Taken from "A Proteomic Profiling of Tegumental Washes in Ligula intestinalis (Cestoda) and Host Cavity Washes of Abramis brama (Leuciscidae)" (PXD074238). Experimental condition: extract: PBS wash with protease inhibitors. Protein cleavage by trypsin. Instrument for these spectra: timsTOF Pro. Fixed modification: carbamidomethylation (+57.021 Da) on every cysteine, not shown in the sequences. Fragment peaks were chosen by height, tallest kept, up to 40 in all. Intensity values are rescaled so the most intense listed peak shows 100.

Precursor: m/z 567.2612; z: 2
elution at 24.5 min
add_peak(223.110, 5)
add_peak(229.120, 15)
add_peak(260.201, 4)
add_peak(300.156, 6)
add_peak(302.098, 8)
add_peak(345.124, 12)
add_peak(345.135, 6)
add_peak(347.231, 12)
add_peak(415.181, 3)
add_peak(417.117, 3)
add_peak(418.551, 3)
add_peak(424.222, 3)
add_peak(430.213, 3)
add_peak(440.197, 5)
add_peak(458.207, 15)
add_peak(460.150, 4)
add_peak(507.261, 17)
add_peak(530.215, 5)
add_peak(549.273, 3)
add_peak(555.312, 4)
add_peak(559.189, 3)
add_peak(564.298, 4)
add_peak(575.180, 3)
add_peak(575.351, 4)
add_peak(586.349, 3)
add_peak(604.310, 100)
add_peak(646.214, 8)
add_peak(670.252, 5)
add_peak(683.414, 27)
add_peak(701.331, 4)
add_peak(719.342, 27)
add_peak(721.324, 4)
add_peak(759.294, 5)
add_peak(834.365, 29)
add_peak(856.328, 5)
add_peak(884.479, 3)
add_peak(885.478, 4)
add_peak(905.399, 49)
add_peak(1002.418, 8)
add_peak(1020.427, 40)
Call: LDADDPCSIK (0.99)
Molecular formula: C46H76N12O19S; Calculated monoisotopic mass: 1132.5070 Da; Precursor neutral mass: 1132.508 Da
Peak annotations: 260.20: y2 +IK | 347.23: y3 +S | 507.26: y4 +C | 604.31: y5 +P | 719.34: y6 +D | 834.37: y7 +D | 905.40: y8 +A | 1020.43: y9 +D | 229.12: b2 +LD | 300.16: b3 +A | 415.18: b4 +D | 530.22: b5 +D | 701.33: y6-H2O | 1002.42: y9-H2O | 856.33: b8-H2O | 302.10: int(DAD) | 345.12: int(PCS) | 458.21: int(PCSI) | 460.15: int(DPCS)